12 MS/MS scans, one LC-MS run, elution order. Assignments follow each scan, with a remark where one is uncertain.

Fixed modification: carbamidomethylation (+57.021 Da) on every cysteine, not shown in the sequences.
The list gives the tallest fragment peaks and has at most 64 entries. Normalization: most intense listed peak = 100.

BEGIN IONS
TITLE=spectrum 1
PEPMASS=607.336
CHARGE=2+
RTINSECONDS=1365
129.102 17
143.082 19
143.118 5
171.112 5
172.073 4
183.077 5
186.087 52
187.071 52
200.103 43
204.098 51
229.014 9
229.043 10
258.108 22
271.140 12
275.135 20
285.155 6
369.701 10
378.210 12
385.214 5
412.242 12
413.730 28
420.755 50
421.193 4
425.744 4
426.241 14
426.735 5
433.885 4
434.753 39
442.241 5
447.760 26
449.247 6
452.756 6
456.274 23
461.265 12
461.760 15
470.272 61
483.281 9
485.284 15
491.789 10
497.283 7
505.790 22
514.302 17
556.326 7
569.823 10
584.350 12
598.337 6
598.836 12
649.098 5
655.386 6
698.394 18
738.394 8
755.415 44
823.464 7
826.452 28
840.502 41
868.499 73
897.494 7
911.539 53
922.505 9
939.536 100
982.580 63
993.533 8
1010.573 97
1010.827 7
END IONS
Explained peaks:
204.098,y2
275.135,y3
485.284,b4
584.350,b5
698.394,b6
755.415,b7
378.210,b7²⁺
868.499,b8
434.753,b8²⁺
939.536,b9
470.272,b9²⁺
1010.573,b10
505.790,b10²⁺
569.823,b11²⁺
186.087,y2-H2O
187.071,y2-NH3
258.108,y3-NH3
738.394,b7-NH3
369.701,b7-NH3²⁺
425.744,b8-H2O²⁺
426.241,b8-NH3²⁺
922.505,b9-NH3
461.265,b9-H2O²⁺
461.760,b9-NH3²⁺
840.502,a8
911.539,a9
982.580,a10
143.082,AA internal
143.118,GL-CO internal
171.112,GL internal
172.073,NG internal
200.103,AQ internal
271.140,VNG internal
285.155,NGL internal
Proposed peptide: KRAEVNGLAAQG
Chance of being right: 0.99
Intensity explained: 74%; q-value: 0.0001; From protein: Fructose-bisphosphate aldolase C (ALDOC, P09972)

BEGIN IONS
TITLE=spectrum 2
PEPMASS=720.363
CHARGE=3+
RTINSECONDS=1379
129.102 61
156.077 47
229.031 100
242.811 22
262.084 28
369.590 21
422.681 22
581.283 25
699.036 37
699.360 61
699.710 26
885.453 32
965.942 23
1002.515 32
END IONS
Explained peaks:
156.077,y1
885.453,y7
581.283,b10²⁺
1002.515,b17²⁺
Proposed peptide: KTVEM[+15.9949]RDGEVIKESKQEH
Chance of being right: 0.60

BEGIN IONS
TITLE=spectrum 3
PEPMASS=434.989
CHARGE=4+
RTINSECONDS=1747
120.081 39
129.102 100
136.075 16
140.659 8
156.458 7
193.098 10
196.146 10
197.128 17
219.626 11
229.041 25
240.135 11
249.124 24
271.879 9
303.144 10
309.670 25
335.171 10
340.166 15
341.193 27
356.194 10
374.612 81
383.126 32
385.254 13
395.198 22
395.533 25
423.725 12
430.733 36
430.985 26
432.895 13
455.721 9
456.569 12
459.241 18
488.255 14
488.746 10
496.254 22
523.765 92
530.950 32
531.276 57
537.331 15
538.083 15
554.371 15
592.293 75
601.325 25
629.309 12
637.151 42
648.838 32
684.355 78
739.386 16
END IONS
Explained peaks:
309.670,y5²⁺
423.725,y7²⁺
523.765,y9²⁺
592.293,y10²⁺
395.198,y10³⁺
648.838,y11²⁺
432.895,y11³⁺
684.355,y12²⁺
456.569,y12³⁺
554.371,b5
240.135,b2-NH3
120.081,b2-H2O²⁺
430.733,parent-NH3⁴⁺
395.533,y10³⁺+i
430.985,parent-NH3⁴⁺+i
Proposed peptide: KQIALHAELDRRASE
Chance of being right: 0.99
Intensity explained: 41%; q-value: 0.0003; From protein: DCC-interacting protein 13-alpha (APPL1, Q9UKG1)

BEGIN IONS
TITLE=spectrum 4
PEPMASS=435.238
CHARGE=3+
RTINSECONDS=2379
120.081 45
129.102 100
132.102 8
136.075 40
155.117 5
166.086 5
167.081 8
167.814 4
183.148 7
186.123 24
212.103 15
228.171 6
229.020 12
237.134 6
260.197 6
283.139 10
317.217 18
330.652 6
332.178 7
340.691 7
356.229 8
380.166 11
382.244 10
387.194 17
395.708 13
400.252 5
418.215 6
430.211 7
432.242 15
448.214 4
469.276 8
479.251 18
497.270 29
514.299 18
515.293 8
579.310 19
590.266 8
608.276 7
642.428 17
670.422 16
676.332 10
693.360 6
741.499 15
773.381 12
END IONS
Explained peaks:
132.102,y1
260.197,y2
317.217,y3
432.242,y4
579.310,y5
693.360,y6
395.708,y7²⁺
228.171,b2
400.252,b4
514.299,b5
676.332,y6-NH3
773.381,y7-NH3
387.194,y7-NH3²⁺
382.244,b4-H2O
497.270,b5-NH3
120.081,imm F
Proposed peptide: KVATNPNFDGKL
Chance of being right: 0.99
Intensity explained: 38%; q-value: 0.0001; From protein: Atlastin-1 (ATL1, Q8WXF7)

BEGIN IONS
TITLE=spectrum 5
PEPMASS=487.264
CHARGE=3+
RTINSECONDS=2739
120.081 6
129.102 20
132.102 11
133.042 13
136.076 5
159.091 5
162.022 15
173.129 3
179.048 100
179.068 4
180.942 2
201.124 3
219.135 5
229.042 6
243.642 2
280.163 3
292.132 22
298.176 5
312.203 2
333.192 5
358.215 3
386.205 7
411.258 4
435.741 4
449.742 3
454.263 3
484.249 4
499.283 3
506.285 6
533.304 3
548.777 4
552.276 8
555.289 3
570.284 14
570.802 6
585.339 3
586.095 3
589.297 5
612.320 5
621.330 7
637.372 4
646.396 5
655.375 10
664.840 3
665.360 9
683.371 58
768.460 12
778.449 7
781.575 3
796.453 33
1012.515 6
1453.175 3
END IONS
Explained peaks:
132.102,y1
219.135,y2
683.371,b6
449.742,b8²⁺
506.285,b9²⁺
570.802,b10²⁺
621.330,b11²⁺
664.840,b12²⁺
201.124,y2-H2O
665.360,b6-H2O
333.192,b6-H2O²⁺
612.320,b11-H2O²⁺
555.289,PDSVR internal
Proposed peptide: KPDSVRSQLETSL
Chance of being right: 0.99
Intensity explained: 25%; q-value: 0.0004

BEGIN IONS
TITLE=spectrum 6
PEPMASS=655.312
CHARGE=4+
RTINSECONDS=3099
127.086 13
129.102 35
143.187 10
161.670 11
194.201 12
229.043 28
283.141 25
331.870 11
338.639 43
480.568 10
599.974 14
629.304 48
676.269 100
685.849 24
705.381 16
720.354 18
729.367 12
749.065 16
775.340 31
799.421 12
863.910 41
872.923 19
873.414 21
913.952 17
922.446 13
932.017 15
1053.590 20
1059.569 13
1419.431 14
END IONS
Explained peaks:
676.269,y5
338.639,y5²⁺
775.340,y6
629.304,b12²⁺
685.849,b13²⁺
729.367,b14²⁺
872.923,b17²⁺
922.446,b18²⁺
720.354,b14-H2O²⁺
863.910,b17-H2O²⁺
913.952,b18-NH3²⁺
873.414,parent³⁺
Proposed peptide: KSRQPSGAGLCDISEGTVVPEDRC
Chance of being right: 0.90
Intensity explained: 58%; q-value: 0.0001; From protein: Syntaxin-binding protein 5 (STXBP5, Q5T5C0)

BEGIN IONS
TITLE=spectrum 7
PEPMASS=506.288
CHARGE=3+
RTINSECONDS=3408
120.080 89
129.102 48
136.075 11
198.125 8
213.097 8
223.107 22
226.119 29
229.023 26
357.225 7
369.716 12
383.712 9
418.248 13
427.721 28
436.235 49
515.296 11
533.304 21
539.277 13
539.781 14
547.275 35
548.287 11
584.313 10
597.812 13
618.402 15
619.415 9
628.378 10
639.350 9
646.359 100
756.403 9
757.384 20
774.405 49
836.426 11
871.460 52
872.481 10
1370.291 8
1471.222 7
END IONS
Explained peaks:
418.248,y4
547.275,y5
646.359,y6
774.405,y7
871.460,y8
436.235,y8²⁺
533.304,b5
756.403,y7-H2O
757.384,y7-NH3
427.721,y8-NH3²⁺
357.225,b3-H2O
515.296,b5-H2O
628.378,b6-H2O
198.125,PQ-CO internal
226.119,PQ internal
120.080,imm F
Proposed peptide: KVFASLPQVERGVS
Chance of being right: 0.90
Intensity explained: 67%; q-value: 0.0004; From protein: WD repeat-containing protein 1 (WDR1, O75083)

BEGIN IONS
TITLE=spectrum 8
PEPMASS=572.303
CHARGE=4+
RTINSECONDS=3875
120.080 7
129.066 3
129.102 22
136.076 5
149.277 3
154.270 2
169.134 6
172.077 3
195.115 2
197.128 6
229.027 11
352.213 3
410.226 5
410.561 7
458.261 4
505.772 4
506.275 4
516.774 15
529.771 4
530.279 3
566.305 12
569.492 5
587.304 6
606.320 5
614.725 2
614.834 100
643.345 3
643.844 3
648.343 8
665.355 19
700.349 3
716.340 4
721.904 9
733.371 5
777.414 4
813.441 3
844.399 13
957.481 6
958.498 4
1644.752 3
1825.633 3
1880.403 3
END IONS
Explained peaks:
352.213,y6²⁺
516.774,y9²⁺
566.305,y10²⁺
614.834,y11²⁺
410.226,y11³⁺
665.355,y12²⁺
721.904,y13²⁺
458.261,b4
587.304,b5
716.340,b6
844.399,b7
957.481,b8
529.771,b9²⁺
606.320,y11-NH3²⁺
777.414,y14-NH3²⁺
169.134,PV-CO internal
197.128,PV internal
410.561,y11³⁺+i
Proposed peptide: KSELEEQLTPVAEETRARLS
Chance of being right: 0.90
Intensity explained: 66%; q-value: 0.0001; From protein: Apolipoprotein E (APOE, P02649)

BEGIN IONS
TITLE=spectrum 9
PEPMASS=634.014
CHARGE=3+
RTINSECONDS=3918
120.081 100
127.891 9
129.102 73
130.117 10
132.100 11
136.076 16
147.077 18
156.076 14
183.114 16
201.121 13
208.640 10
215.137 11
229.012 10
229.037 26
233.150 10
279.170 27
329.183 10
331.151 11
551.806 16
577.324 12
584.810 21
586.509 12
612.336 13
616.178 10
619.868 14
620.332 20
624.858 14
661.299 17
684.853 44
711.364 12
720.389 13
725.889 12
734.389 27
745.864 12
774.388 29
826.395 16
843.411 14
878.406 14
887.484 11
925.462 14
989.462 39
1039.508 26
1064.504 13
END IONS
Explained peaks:
233.150,y2
329.183,b3
612.336,b6
584.810,b11²⁺
620.332,b12²⁺
684.853,b13²⁺
734.389,b14²⁺
215.137,y2-H2O
183.114,b2-NH3
Proposed peptide: KAESPVKEEAVAEVVTIT
Chance of being right: 0.90
Intensity explained: 21%; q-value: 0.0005; From protein: Neurofilament medium polypeptide (NEFM, P07197)

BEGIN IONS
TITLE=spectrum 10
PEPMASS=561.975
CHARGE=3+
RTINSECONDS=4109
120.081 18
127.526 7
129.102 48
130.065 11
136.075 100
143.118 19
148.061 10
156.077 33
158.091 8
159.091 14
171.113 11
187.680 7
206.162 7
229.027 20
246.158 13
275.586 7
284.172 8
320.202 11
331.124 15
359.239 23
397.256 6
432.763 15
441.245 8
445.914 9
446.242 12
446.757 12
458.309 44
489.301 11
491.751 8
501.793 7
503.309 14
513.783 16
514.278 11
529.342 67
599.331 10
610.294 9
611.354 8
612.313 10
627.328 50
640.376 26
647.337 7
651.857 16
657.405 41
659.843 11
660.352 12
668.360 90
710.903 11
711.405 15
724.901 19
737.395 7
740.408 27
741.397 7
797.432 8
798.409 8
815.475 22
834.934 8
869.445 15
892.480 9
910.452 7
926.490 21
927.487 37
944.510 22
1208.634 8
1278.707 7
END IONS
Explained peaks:
246.158,y2
359.239,y3
458.309,y4
529.342,y5
657.405,y6
815.475,y8
944.510,y9
441.245,b4
627.328,b5
740.408,b6
869.445,b7
926.490,b8
640.376,y6-NH3
927.487,y9-NH3
610.294,b5-NH3
599.331,a5
612.313,PTNWI internal
159.091,imm W
Proposed peptide: KPTNWIEGTQAVLRA
Chance of being right: 0.99
Intensity explained: 39%; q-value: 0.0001; From protein: Nectin-1 (NECTIN1, Q15223)

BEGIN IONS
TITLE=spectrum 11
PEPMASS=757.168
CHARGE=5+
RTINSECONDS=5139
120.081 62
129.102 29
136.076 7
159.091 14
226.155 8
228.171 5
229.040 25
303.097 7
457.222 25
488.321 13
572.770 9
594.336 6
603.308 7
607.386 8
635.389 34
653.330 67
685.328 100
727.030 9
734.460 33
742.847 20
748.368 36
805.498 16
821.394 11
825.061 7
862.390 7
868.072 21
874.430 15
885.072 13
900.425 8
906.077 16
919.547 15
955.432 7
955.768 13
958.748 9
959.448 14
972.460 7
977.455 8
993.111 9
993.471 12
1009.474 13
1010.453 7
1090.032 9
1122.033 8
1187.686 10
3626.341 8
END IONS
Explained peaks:
572.770,y9²⁺
685.328,y11²⁺
457.222,y11³⁺
742.847,y12²⁺
1009.474,y17²⁺
1122.033,y19²⁺
748.368,y19³⁺
906.077,y23³⁺
993.111,y25³⁺
488.321,b4
635.389,b5
734.460,b6
805.498,b7
919.547,b8
653.330,y11-CH4SO²⁺
874.430,b15-NH3²⁺
226.155,PK internal
120.081,imm F
136.076,imm Y
Proposed peptide: KFLVFVANFDENDPKTFEGVDPQTTSM[+15.9949]RDVYR
Chance of being right: 0.90
Intensity explained: 64%; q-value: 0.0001; From protein: Rab GDP dissociation inhibitor alpha (GDI1, P31150)

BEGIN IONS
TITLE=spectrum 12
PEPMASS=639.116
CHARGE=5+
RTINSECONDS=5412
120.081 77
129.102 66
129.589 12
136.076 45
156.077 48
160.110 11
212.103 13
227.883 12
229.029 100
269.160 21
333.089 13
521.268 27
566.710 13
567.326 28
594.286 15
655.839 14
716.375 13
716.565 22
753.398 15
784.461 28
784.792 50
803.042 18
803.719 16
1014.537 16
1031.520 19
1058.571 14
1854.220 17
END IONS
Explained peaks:
156.077,y1
269.160,y2
567.326,y5
521.268,b5
1058.571,b10
803.042,b21³⁺
120.081,imm F
136.076,imm Y
Proposed peptide: KTAGYPNVNIHNFTTSWRDGM[+15.9949]AFNALIH
Chance of being right: 0.60

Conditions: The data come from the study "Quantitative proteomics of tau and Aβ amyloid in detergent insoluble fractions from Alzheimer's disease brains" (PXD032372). Species sampled: Homo sapiens. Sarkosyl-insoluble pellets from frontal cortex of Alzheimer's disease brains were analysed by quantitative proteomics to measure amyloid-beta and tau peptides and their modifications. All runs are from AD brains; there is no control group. The sample: material: frontal cortex; clinical group: Alzheimer's disease. The proteins underwent Lys-N digestion. Which instrument and fragmentation? Orbitrap Eclipse and HCD.